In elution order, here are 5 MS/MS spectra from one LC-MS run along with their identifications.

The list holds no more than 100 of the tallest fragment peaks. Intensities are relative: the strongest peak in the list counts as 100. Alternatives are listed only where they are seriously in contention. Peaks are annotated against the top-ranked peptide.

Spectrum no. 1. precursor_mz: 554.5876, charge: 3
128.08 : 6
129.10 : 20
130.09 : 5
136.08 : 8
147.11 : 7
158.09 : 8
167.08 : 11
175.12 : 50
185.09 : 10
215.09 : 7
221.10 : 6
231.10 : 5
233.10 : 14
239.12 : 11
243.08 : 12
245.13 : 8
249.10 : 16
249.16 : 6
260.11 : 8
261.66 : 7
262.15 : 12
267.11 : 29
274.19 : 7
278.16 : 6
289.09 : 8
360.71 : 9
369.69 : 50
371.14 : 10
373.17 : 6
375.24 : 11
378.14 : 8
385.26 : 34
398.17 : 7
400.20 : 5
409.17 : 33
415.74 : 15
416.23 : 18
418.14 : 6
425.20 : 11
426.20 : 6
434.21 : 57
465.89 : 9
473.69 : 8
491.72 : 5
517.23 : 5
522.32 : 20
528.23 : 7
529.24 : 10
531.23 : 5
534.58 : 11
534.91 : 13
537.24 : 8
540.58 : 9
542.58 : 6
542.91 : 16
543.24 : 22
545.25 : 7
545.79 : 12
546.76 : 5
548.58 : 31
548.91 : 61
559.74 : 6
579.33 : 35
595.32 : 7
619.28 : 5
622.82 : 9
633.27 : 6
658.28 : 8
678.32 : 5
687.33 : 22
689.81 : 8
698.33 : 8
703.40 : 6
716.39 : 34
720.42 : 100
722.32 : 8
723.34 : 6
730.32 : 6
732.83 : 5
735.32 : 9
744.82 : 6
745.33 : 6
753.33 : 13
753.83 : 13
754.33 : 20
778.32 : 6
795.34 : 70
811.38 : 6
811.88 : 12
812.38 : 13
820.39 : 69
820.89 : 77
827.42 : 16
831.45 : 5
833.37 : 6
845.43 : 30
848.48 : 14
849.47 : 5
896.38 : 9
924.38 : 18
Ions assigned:
* 175.12 = y1
* 262.15 = y2
* 375.24 = y3
* 579.33 = y5
* 716.39 = y6
* 434.21 = y7 2+
* 491.72 = y8 2+
* 698.33 = y11 2+
* 465.89 = y11 3+
* 267.11 = b2
* 795.34 = b6
* 398.17 = b6 2+
* 473.69 = b7 2+
* 158.09 = y1-NH3
* 245.13 = y2-NH3
* 425.20 = y7-H2O 2+
* 689.81 = y11-NH3 2+
* 754.33 = y12-NH3 2+
* 249.10 = b2-H2O
* 378.14 = b3-H2O
* 778.32 = b6-NH3
* 735.32 = b12-H2O 2+
* 239.12 = a2
* 548.58 = p-H2O 3+
* 548.91 = p-NH3 3+
* 400.20 = internal-RQD
* 529.24 = internal-ERQD
Candidate sequences: {"HEERQDEHGFISR and a sodium ion in place of a proton (+21.982 Da), position not fixed by the fragments": "90%"}

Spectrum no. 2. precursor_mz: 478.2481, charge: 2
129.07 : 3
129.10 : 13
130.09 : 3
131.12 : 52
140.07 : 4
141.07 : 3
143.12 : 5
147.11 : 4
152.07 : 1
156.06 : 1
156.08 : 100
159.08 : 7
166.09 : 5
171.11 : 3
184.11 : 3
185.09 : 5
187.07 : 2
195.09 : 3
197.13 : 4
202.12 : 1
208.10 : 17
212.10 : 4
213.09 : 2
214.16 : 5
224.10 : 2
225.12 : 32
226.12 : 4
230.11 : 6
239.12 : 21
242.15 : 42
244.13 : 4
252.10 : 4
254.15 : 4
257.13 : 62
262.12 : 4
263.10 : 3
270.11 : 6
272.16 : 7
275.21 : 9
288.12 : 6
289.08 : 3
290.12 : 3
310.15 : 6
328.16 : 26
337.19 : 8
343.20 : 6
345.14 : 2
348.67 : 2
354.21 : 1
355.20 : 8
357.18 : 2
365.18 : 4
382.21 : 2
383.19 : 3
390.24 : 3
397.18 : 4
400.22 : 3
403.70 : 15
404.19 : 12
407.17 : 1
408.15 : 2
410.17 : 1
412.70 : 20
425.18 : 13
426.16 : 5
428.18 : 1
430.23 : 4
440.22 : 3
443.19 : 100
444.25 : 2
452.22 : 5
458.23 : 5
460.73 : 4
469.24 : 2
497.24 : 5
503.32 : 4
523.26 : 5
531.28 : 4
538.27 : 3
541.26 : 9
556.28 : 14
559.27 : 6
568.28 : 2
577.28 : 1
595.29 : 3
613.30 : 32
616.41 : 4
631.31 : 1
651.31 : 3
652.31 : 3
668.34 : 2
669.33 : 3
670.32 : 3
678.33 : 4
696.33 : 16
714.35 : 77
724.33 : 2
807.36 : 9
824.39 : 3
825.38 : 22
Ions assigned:
* 156.08 = y1
* 257.13 = y2
* 328.16 = y3
* 443.19 = y4
* 556.28 = y5
* 613.30 = y6
* 714.35 = y7
* 242.15 = b2
* 343.20 = b3
* 400.22 = b4
* 239.12 = y2-H2O
* 310.15 = y3-H2O
* 425.18 = y4-H2O
* 538.27 = y5-H2O
* 595.29 = y6-H2O
* 696.33 = y7-H2O
* 348.67 = y7-H2O 2+
* 824.39 = y8-H2O
* 825.38 = y8-NH3
* 412.70 = y8-H2O 2+
* 225.12 = b2-NH3
* 382.21 = b4-H2O
* 383.19 = b4-NH3
* 214.16 = a2
* 469.24 = p-H2O 2+
* 141.07 = internal-TG-H2O
* 143.12 = internal-GL-CO
* 159.08 = internal-TG
* 171.11 = internal-GL
* 187.07 = internal-DA
* 202.12 = internal-QT-CO
* 212.10 = internal-QT-H2O
* 230.11 = internal-QT
* 254.15 = internal-TGL-H2O
* 270.11 = internal-DAT-H2O
* 272.16 = internal-TGL
* 288.12 = internal-DAT
* 357.18 = internal-GLDA
Candidate sequences: {"IQTGLDATH": "99%"}

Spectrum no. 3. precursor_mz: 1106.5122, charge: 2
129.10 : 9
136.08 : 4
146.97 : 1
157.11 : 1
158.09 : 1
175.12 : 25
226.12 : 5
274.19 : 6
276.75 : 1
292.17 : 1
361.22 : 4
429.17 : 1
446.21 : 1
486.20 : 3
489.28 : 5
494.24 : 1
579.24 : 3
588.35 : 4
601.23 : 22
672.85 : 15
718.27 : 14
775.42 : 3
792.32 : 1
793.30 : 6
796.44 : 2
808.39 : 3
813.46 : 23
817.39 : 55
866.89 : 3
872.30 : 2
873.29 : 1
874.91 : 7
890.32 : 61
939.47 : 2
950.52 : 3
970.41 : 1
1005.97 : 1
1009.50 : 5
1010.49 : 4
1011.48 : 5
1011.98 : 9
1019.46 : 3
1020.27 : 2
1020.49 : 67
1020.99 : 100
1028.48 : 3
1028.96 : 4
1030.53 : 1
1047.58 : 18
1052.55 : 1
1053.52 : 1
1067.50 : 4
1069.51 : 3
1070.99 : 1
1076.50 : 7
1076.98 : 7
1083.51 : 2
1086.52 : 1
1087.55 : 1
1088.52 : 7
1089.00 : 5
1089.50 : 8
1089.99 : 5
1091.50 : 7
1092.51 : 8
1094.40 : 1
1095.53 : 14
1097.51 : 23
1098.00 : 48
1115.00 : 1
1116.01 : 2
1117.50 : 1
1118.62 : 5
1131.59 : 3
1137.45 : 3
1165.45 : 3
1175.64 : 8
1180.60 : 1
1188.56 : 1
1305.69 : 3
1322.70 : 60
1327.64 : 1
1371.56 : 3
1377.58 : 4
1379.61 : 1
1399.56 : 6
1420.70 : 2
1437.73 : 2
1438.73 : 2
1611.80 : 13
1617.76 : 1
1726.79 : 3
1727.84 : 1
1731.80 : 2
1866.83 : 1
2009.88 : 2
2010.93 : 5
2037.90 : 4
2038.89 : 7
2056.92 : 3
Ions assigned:
* 175.12 = y1
* 274.19 = y2
* 361.22 = y3
* 489.28 = y4
* 588.35 = y5
* 813.46 = y7
* 950.52 = y8
* 1047.58 = y9
* 1118.62 = y10
* 1175.64 = y11
* 1322.70 = y12
* 1437.73 = y13
* 1611.80 = y15
* 1009.50 = y18 2+
* 486.20 = b4
* 601.23 = b5
* 890.32 = b8
* 1094.40 = b10
* 1165.45 = b11
* 1399.56 = b13
* 2037.90 = b19
* 1019.46 = b19 2+
* 157.11 = y1-H2O
* 158.09 = y1-NH3
* 796.44 = y7-NH3
* 1030.53 = y9-NH3
* 1305.69 = y12-NH3
* 1420.70 = y13-NH3
* 872.30 = b8-H2O
* 873.29 = b8-NH3
* 1137.45 = a11
* 1371.56 = a13
* 1097.51 = p-H2O 2+
* 1098.00 = p-NH3 2+
* 226.12 = internal-PQ
* 292.17 = internal-YK
* 429.17 = internal-D(na)YK
* 136.08 = imm Y
* 1438.73 = y13 iso1
* 2038.89 = b19 iso1
Candidate sequences: {"GDYKDSSDFGAPHPQVQSVR + a sodium ion in place of a proton (+21.982 Da) (site open)": "90%"}

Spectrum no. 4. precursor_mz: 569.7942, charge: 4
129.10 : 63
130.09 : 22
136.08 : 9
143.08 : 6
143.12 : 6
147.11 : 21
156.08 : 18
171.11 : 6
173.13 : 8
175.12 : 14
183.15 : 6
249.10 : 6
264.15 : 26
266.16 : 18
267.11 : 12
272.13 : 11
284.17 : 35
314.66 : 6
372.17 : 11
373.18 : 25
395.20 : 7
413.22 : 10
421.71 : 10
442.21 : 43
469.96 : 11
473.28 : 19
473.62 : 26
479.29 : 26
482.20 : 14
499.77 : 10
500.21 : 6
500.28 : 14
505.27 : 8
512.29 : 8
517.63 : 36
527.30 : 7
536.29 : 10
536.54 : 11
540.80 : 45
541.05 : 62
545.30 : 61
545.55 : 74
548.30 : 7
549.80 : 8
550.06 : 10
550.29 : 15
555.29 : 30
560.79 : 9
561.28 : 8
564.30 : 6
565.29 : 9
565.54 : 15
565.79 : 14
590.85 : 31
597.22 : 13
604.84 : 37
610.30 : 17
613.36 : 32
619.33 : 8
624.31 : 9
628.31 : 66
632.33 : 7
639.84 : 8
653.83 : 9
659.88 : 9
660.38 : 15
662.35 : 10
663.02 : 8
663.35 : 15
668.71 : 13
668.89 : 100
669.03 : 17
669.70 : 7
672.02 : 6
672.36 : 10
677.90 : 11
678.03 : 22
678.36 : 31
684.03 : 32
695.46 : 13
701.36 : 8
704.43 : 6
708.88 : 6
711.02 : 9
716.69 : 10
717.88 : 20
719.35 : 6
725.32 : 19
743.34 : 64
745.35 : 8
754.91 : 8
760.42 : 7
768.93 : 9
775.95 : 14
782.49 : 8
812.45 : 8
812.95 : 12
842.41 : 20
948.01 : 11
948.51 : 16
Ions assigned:
* 147.11 = y1
* 284.17 = y2
* 413.22 = y3
* 628.31 = y5
* 314.66 = y5 2+
* 743.34 = y6
* 372.17 = y6 2+
* 842.41 = y7
* 421.71 = y7 2+
* 768.93 = y13 2+
* 812.45 = y14 2+
* 373.18 = b3
* 653.83 = b11 2+
* 717.88 = b12 2+
* 550.29 = b14 3+
* 129.10 = y1-H2O
* 130.09 = y1-NH3
* 266.16 = y2-H2O
* 395.20 = y3-H2O
* 610.30 = y5-H2O
* 725.32 = y6-H2O
* 760.42 = y13-NH3 2+
* 442.21 = b4-H3PO4
* 555.29 = b5-H3PO4
* 499.77 = b9-H3PO4 2+
* 548.30 = b10-H3PO4 2+
* 604.84 = b11-H3PO4 2+
* 668.89 = b12-H3PO4 2+
* 708.88 = b12-H2O 2+
* 775.95 = b14-H3PO4 2+
* 948.01 = b17-H3PO4 2+
* 545.30 = p-H3PO4 4+
* 565.29 = p-H2O 4+
* 565.54 = p-NH3 4+
* 249.10 = internal-EH-H2O
* 267.11 = internal-EH
* 482.20 = internal-SQEH
* 545.55 = p-H3PO4 4+ iso1
* 565.79 = p-NH3 4+ iso1
* 812.95 = y14 2+ iso1
* 948.51 = b17-H3PO4 2+ iso1
Candidate sequences: {"RTDS(ph)LSSLRPIKVDSQEHK": "90%"}

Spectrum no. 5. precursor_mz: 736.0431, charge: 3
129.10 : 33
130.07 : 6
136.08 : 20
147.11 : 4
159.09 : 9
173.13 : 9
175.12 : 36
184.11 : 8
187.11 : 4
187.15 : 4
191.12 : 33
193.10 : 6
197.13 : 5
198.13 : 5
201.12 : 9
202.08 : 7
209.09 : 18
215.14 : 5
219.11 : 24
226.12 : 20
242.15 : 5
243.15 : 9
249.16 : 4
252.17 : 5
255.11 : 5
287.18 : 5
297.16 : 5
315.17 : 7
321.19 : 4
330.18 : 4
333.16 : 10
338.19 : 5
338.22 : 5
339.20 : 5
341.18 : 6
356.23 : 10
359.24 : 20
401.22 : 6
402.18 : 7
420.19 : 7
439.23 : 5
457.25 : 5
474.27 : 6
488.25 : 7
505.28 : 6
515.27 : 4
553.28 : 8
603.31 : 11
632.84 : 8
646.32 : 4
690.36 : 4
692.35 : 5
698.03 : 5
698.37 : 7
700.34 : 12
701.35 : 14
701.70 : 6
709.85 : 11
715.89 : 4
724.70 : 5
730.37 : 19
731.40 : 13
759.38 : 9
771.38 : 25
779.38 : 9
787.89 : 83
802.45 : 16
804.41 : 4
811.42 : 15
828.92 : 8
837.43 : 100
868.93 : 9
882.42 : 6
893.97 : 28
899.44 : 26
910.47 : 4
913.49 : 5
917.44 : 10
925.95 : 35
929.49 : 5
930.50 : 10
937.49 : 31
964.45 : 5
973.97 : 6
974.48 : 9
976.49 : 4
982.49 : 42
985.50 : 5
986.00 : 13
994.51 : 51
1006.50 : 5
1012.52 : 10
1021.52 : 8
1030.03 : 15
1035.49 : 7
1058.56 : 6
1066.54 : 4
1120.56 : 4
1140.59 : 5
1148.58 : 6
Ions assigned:
* 175.12 = y1
* 359.24 = y3
* 474.27 = y4
* 603.31 = y5
* 731.40 = y6
* 802.45 = y7
* 930.50 = y8
* 1058.56 = y9
* 690.36 = y12 2+
* 811.42 = y14 2+
* 868.93 = y15 2+
* 925.95 = y16 2+
* 982.49 = y17 2+
* 698.03 = y18 3+
* 243.15 = b2
* 356.23 = b3
* 964.45 = b8
* 1035.49 = b9
* 1148.58 = b10
* 457.25 = y4-NH3
* 913.49 = y8-NH3
* 917.44 = y16-NH3 2+
* 973.97 = y17-NH3 2+
* 226.12 = b2-NH3
* 338.22 = b3-H2O
* 339.20 = b3-NH3
* 341.18 = b6-NH3 2+
* 1120.56 = a10
* 730.37 = p-NH3 3+
* 698.37 = y18 3+ iso1
Candidate sequences: {"NKLNDLEDALQQAKEDLAR and a sodium ion in place of a proton (+21.982 Da), position not fixed by the fragments": "90%"}

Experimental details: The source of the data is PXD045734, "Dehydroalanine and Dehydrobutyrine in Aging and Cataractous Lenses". Sample species: Homo sapiens. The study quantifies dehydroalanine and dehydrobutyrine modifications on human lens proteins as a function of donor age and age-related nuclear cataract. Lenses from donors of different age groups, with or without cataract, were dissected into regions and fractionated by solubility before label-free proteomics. Sample conditions: material: lens fiber cells; extract: urea-insoluble fraction. Enzyme used for proteolysis: trypsin. Acquisition: HCD on Q Exactive.